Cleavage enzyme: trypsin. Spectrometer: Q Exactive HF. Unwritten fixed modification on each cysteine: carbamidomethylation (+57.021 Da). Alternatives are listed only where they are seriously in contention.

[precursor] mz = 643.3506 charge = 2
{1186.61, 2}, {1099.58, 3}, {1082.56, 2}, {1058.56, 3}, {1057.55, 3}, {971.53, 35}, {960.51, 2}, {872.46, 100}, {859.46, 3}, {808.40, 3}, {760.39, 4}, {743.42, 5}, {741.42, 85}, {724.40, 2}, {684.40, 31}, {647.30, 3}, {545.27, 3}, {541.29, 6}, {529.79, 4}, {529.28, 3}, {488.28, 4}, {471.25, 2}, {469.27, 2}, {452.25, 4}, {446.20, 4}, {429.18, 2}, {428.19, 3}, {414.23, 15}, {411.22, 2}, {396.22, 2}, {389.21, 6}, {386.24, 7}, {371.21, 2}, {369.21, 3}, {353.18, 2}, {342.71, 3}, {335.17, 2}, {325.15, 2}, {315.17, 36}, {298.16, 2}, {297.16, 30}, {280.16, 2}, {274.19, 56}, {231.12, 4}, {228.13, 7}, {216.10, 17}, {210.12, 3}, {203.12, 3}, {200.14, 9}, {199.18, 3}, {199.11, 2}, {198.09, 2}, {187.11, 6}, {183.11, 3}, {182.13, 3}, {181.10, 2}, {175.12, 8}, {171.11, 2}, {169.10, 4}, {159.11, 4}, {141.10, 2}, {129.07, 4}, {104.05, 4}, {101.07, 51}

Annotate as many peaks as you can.
101.07,Imm-Q
104.05,Imm-M
159.11,a2
169.10,b2-H2O
175.12,y1
187.11,b2
198.09,int. SQ-H2O
200.14,int. QV-CO
203.12,int. VM-CO
216.10,int. SQ
228.13,int. QV
231.12,int. VM
274.19,y2
297.16,b3-H2O
315.17,b3
342.71,y6^2
371.21,y7^2
386.24,a4
389.21,y3
396.22,b4-H2O
414.23,b4
446.20,int. SQVM
471.25,y4-NH3
488.28,y4
541.29,y10-H2O^2
545.27,b5
684.40,y6
724.40,y7-NH3
741.42,y7
872.46,y8
971.53,y9
1082.56,y10-NH3
1099.58,y10
1186.61,y11

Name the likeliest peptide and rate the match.
VSQVMGPVVDVR (prob. 99%)

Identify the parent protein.
ATP synthase subunit beta (atpD, A0ABM5M1Y4), residues 6 to 17.

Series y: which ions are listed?
y1, y2, y3, y4, y6, y7, y8, y9, y10 and y11.

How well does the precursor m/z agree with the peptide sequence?
That is an error of +0.5 ppm, since the calculated m/z is 643.3503.